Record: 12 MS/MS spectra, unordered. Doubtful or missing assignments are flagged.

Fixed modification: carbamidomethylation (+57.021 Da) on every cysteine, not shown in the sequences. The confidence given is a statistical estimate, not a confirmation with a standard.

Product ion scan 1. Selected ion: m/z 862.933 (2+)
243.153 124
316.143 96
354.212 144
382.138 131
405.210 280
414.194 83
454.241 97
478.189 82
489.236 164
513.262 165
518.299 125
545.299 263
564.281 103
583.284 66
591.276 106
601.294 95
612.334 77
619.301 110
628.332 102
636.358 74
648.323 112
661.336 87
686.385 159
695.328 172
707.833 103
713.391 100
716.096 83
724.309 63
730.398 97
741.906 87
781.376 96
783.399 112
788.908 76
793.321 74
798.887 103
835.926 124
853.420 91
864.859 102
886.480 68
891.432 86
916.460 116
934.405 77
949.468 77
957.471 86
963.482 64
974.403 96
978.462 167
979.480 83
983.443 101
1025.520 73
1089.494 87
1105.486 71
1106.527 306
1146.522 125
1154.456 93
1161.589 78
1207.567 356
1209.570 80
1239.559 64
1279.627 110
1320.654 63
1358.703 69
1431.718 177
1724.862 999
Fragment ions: 891.432 = y7, 978.462 = y8 +S, 1106.527 = y9 +Q, 1207.567 = y10 +T, 1320.654 = y11 +L, 405.210 = b3 +YLQ, 518.299 = b4 +L, 963.482 = b8, 1089.494 = y9-NH3, 1724.862 = parent
Peptide candidates:
  YLQLTQSELSSYHR (0.90)
Mods: none
Share of listed intensity explained: 31%
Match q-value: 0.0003
From protein: Tetratricopeptide repeat protein 9C (Ttc9c, Q810A3)
Protein positions: 147-160
Observed mass: 1723.851 Da

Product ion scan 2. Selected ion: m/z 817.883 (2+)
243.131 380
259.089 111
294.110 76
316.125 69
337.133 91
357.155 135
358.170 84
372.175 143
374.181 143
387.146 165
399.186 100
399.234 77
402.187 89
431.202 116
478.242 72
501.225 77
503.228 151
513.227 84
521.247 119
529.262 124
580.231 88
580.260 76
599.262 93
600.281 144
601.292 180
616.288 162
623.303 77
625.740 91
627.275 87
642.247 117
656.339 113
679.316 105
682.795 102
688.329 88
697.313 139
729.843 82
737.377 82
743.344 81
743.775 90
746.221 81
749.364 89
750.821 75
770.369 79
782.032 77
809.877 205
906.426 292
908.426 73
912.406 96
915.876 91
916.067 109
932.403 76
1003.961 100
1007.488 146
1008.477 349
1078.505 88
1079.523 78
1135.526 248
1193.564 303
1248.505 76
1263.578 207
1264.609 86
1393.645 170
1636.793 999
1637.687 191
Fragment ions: 521.247 = y4, 906.426 = y8, 1007.488 = y9 +T, 1078.505 = y10 +A, 1135.526 = y11 +G, 1263.578 = y13 +AG, 243.131 = b2 +LE, 372.175 = b3 +E, 374.181 = y3-H2O, 503.228 = y4-H2O, 623.303 = y13-H2O++, 387.146 = int EEAG
Peptide candidates:
  LEEAGGATSAQVEMNK (0.90)
Mods: none
Share of listed intensity explained: 25%
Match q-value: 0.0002
From protein: Myosin-8 (Myh8, P13542)
Protein positions: 1153-1168
Observed mass: 1633.751 Da

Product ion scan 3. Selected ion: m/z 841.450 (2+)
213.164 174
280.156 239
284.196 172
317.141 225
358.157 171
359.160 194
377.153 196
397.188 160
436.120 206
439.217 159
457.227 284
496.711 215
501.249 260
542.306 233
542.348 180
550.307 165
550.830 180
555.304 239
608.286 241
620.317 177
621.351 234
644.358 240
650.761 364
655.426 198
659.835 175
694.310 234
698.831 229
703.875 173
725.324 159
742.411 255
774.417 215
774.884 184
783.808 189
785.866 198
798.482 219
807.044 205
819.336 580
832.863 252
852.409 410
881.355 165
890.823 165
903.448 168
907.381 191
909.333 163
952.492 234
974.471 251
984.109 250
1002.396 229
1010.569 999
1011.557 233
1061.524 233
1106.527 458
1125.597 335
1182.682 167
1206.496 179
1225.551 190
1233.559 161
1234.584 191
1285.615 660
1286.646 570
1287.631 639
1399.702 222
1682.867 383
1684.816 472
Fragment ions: 542.306 = y5, 1285.615 = y12, 284.196 = b3 +AIV
Peptide candidates:
  AIVIPESLADMPGNVR (0.60)
  ELDVVDPDGSIPVGLR as its M+1 isotope (0.15)
More than one sequence is compatible with the scan.
Observed mass: 1680.885 Da

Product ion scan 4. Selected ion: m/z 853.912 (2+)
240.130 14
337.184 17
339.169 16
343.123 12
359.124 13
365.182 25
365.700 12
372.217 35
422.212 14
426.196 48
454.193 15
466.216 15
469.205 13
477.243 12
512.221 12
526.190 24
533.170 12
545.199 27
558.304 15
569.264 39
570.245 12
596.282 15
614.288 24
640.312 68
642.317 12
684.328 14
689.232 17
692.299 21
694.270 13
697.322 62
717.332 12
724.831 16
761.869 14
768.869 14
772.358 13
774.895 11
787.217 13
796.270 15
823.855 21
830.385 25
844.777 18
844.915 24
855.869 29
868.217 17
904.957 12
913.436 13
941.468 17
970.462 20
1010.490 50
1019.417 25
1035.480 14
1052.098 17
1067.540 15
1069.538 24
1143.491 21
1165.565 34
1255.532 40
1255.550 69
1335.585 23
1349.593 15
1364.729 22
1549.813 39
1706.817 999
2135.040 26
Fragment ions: 640.312 = y5, 697.322 = y6 +G, 970.462 = y8 +CL, 1010.490 = b9, 1067.540 = b10 +G, 844.915 = parent-H2O++, 1706.817 = parent
Peptide candidates:
  [+42.0106]-AVDIQPACLGLYCGK (0.60)
Observed mass: 1705.809 Da

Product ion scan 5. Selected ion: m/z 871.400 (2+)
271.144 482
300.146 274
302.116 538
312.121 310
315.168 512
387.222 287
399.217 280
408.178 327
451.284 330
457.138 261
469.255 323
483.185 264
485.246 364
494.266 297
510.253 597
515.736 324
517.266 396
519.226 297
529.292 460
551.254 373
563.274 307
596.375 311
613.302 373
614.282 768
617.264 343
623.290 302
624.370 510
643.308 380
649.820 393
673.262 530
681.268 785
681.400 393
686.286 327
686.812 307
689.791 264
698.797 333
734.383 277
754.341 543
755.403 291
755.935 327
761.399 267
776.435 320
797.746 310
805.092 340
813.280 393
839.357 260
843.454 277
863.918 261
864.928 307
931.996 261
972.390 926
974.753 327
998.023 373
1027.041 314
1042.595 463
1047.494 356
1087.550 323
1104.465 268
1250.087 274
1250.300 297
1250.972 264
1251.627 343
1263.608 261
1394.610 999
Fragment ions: 510.253 = y4, 1394.610 = y11, 754.341 = y12++ +L, 485.246 = b4, 614.282 = b5 +E, 551.254 = b9++, 623.290 = y5-H2O
Peptide candidates:
  FSLHEMLNEMSEFK (0.90)
Mods: none
Share of listed intensity explained: 16%
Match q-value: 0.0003
From protein: AMP deaminase 3 (Ampd3, O08739)
Protein positions: 284-297
Observed mass: 1740.785 Da

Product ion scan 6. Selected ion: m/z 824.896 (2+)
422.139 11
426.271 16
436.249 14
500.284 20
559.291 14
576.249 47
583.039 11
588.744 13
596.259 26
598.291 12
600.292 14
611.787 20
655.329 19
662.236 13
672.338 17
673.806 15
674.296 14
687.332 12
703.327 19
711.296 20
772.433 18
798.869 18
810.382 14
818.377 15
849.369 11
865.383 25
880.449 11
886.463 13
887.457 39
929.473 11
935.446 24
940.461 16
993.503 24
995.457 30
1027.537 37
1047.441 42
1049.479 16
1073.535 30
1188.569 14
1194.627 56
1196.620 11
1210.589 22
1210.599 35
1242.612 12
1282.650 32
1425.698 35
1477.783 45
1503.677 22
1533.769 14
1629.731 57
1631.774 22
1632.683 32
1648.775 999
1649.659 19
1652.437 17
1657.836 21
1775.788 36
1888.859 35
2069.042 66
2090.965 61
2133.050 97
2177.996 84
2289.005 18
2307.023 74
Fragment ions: 772.433 = y7, 887.457 = y8 +D, 1073.535 = y9 +W, 1210.599 = y10 +H, 655.329 = y11++ +V, 576.249 = b5, 673.806 = b12++, 1648.775 = parent
Peptide candidates:
  SHDVHWDIEGAVQR (0.90)
Mods: none
Share of listed intensity explained: 45%
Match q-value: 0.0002
From protein: GPI-anchor transamidase component PIGS (Pigs, Q6PD26)
Protein positions: 240-253
Observed mass: 1647.777 Da

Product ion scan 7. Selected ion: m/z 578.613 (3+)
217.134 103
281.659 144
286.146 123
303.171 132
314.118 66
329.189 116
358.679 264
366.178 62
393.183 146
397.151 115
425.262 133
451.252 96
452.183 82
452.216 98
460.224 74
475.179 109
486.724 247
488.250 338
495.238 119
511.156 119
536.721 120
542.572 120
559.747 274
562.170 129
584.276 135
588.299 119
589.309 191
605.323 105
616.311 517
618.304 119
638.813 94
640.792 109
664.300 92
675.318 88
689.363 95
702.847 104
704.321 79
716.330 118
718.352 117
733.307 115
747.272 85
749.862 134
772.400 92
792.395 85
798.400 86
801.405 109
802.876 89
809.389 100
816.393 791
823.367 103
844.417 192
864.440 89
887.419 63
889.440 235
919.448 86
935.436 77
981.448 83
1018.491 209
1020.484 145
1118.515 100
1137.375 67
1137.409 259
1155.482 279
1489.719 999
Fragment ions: 303.171 = y3 +AGR, 488.250 = y5 +GQ, 616.311 = y6 +Q, 816.393 = y8 +AE, 887.419 = y9 +A, 1018.491 = y10 +M, 451.252 = b3 +RFF, 588.299 = b4 +H, 358.679 = b5++ +Q, 495.238 = b8++ +MAA, 1118.515 = b9 +E, 716.330 = b12++ +QGQ, 286.146 = y3-NH3, 798.400 = y8-H2O, 486.724 = b8-NH3++
Peptide candidates:
  RFFHQMAAEQGQAGR (0.99)
Mods: none
Share of listed intensity explained: 33%
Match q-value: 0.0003
From protein: Proline dehydrogenase 1, mitochondrial (Prodh, Q9WU79)
Protein positions: 255-269
Observed mass: 1732.817 Da

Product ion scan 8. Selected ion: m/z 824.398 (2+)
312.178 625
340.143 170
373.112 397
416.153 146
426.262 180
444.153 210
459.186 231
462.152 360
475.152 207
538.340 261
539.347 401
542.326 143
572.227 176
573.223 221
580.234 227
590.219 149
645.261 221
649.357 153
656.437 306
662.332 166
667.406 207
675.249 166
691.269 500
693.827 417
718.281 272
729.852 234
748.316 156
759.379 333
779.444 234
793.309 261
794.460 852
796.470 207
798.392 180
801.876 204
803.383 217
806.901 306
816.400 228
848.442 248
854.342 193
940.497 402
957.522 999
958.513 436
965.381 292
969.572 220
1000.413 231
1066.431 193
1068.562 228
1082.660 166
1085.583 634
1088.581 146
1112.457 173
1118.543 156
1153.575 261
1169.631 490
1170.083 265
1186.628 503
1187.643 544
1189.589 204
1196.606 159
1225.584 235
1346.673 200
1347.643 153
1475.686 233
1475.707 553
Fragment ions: 312.178 = y2 +HR, 538.340 = y4 +IL, 794.460 = y6 +QQ, 957.522 = y7 +Y, 1085.583 = y8 +Q, 1186.628 = y9 +T, 1346.673 = y10 +C, 1475.707 = y11 +E, 691.269 = b6, 854.342 = b7 +Y, 940.497 = y7-NH3, 1068.562 = y8-NH3, 729.852 = y11-NH3++, 444.153 = b4-H2O
Peptide candidates:
  TAECTQYQQILHR (0.99)
Mods: only the fixed ones
Share of listed intensity explained: 35%
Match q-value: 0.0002
From protein: Calcium-responsive transactivator (Ss18l1, Q8BW22)
Protein positions: 44-56
Observed mass: 1646.781 Da

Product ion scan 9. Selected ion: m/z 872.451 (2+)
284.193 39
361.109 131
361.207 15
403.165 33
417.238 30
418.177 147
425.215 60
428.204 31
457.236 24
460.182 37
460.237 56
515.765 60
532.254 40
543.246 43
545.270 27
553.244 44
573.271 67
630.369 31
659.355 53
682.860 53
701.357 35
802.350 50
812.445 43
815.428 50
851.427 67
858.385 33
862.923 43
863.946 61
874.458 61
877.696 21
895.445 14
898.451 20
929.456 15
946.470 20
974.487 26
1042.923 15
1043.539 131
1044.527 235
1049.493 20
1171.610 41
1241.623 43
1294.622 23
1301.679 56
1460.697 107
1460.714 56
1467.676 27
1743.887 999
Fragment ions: 659.355 = y6, 815.428 = y8 +GV, 946.470 = y9 +M, 1043.539 = y10 +P, 1171.610 = y11 +K, 1460.697 = y13 +CE, 284.193 = b3 +AVL, 573.271 = b5 +CE, 701.357 = b6 +K, 929.456 = b8 +PM, 457.236 = y4-NH3, 545.270 = a5, 863.946 = parent-NH3++, 1743.887 = parent
Peptide candidates:
  AVLCEKPMGVNAAEVR (0.90)
Mods: only the fixed ones
Share of listed intensity explained: 50%
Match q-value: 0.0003
From protein: Trans-1,2-dihydrobenzene-1,2-diol dehydrogenase (Dhdh, Q9DBB8)
Protein positions: 92-107
Observed mass: 1742.887 Da

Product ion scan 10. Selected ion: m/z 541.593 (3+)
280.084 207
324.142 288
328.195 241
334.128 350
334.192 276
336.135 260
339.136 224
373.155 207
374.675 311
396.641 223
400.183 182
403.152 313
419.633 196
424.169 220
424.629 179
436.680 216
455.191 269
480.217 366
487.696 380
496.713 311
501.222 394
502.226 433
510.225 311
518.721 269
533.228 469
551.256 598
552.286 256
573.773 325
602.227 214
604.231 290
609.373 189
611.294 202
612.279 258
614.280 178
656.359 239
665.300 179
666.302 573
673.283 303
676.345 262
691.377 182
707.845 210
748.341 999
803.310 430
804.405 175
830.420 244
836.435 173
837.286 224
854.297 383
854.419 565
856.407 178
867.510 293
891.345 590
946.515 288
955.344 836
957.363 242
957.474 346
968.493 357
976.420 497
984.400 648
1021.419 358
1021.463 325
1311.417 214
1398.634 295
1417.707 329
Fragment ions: 611.294 = y5, 748.341 = y6 +H, 374.675 = y6++, 707.845 = y12++, 551.256 = b5, 665.300 = b6 +N, 324.142 = b6-H2O++
Peptide candidates:
  AHDVQNPLHFGEMK (0.90)
Mods: none
Share of listed intensity explained: 14%
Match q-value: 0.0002
From protein: Nuclear pore membrane glycoprotein 210 (Nup210, Q9QY81)
Protein positions: 516-529
Observed mass: 1621.757 Da

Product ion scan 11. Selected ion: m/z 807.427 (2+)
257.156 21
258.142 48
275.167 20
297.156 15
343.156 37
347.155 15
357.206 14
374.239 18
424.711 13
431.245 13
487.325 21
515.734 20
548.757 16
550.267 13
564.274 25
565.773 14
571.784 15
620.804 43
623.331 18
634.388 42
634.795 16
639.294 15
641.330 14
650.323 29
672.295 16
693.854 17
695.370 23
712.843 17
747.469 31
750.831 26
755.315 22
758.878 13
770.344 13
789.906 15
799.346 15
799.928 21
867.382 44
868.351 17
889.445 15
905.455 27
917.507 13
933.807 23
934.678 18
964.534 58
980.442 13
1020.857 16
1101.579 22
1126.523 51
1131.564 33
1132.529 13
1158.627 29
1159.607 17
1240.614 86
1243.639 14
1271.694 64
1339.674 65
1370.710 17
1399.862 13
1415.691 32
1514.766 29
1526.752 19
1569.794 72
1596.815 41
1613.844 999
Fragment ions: 275.167 = y2 +QK, 374.239 = y3 +V, 487.325 = y4 +L, 634.388 = y5 +F, 747.469 = y6 +I, 964.534 = y8 +GC, 1101.579 = y9 +H, 1158.627 = y10 +G, 1271.694 = y11 +L, 693.854 = y12++ +D, 1514.766 = y13 +Q, 343.156 = b3 +VQD, 650.323 = b6 +LGH, 867.382 = b8 +GC, 980.442 = b9 +I, 564.274 = b10++ +F, 1240.614 = b11 +L, 620.804 = b11++, 1339.674 = b12 +V, 258.142 = y2-NH3, 357.206 = y3-NH3, 1613.844 = parent
Peptide candidates:
  VQDLGHGCIFLVQK (0.99)
Mods: only the fixed ones
Share of listed intensity explained: 67%
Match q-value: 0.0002
From protein: Talin-2 (Tln2, Q71LX4)
Protein positions: 1832-1845
Observed mass: 1612.839 Da

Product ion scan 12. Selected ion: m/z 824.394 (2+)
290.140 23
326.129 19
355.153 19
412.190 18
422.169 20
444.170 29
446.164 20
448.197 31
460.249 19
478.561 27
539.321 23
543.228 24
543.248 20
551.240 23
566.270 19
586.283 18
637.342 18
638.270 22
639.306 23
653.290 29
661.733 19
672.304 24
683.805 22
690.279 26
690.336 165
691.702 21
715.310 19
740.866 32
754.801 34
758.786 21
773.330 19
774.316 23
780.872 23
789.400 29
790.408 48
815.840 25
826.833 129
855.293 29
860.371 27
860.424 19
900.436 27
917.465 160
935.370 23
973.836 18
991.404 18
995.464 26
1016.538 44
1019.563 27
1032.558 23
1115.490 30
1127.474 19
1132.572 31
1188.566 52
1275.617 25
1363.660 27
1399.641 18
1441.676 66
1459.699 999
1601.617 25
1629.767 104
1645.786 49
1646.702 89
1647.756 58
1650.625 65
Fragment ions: 460.249 = y4, 690.336 = y6 +TE, 789.400 = y7 +V, 917.465 = y8 +Q, 1016.538 = y9 +V, 1188.566 = y11 +GD, 1275.617 = y12 +S, 1459.699 = y14 +PS, 780.872 = y15++ +T, 900.436 = y8-NH3, 586.283 = y11-NH3++, 1441.676 = y14-H2O, 444.170 = int PSSGD
Peptide candidates:
  STPSSGDVQVTEDAVR (0.99)
Mods: none
Share of listed intensity explained: 52%
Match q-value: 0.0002
From protein: General transcription factor IIF subunit 1 (Gtf2f1, Q3THK3)
Protein positions: 436-451
Observed mass: 1646.773 Da

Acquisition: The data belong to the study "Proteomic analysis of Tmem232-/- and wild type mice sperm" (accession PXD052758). The analysed material came from Mus musculus. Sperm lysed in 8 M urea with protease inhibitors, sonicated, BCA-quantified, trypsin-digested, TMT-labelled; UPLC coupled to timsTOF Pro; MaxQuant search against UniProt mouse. The protease here was trypsin. Acquisition instrument: timsTOF Pro. Fragment peaks have been charge-reduced to 1+ wherever their charge could be determined.